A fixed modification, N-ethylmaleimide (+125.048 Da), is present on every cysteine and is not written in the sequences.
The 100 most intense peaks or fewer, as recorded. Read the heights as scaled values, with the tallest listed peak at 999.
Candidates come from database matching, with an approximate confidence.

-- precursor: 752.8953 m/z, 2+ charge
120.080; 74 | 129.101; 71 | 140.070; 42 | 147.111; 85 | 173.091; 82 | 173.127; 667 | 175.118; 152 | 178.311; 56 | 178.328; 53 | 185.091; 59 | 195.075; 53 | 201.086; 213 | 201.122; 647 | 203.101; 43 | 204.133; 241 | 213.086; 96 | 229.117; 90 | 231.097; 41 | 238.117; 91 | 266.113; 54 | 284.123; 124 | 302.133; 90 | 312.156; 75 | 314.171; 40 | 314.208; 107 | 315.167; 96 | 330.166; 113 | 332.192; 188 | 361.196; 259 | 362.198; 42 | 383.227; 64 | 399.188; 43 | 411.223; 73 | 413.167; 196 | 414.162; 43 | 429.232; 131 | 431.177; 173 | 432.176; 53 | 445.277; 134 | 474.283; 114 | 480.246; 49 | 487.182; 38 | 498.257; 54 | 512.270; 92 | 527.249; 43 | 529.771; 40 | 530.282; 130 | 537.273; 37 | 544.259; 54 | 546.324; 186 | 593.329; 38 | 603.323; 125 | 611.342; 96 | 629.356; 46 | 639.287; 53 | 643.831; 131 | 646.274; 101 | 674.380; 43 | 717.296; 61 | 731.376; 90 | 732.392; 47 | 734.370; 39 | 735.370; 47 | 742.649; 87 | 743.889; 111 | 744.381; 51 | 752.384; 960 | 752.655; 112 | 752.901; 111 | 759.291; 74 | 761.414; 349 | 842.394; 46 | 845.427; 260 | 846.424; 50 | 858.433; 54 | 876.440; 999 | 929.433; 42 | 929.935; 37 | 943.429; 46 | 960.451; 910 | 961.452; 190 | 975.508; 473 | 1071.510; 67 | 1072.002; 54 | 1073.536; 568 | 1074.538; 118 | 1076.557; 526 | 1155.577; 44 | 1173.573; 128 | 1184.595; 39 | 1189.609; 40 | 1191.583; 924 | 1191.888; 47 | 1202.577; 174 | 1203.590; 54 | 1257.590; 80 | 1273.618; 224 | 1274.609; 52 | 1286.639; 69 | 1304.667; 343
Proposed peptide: SLLDTVDSQTLQGK
Reliability: high
Lower-ranked matches: n/a
Mods: none; Precursor mass error: -1.3 ppm; Intensity explained: 52%; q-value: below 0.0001; Specificity: one end was not made by the enzyme
Assigned peaks: 147.111 -> y1, 204.133 -> y2, 332.192 -> y3, 445.277 -> y4, 546.324 -> y5, 674.380 -> y6, 761.414 -> y7, 876.440 -> y8, 975.508 -> y9, 1076.557 -> y10, 1191.583 -> y11, 1304.667 -> y12, 201.122 -> b2, 314.208 -> b3, 429.232 -> b4, 530.282 -> b5, 629.356 -> b6, 744.381 -> b7, 129.101 -> y1-18, 315.167 -> y3-17, 858.433 -> y8-18, 529.771 -> y10-18(2+), 1173.573 -> y11-18, 643.831 -> y12-18(2+), 411.223 -> b4-18, 512.270 -> b5-18, 611.342 -> b6-18, 1155.577 -> b11-18, 173.127 -> a2, 743.889 -> prec-18(2+), 229.117 -> internal LD, 284.123 -> internal VDS-18, 302.133 -> internal VDS, 312.156 -> internal LDT-18, 330.166 -> internal LDT, 431.177 -> internal DTVD, 432.176 -> internal DTVD isotope

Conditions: The study's record names Yarrowia lipolytica and Rhodotorula toruloides. Conditions of this sample: strain: IFO0880; material: cells; method: label-free data-dependent acquisition, Orbitrap Fusion Lumos. Digestion protease: trypsin. Fragmentation | HCD.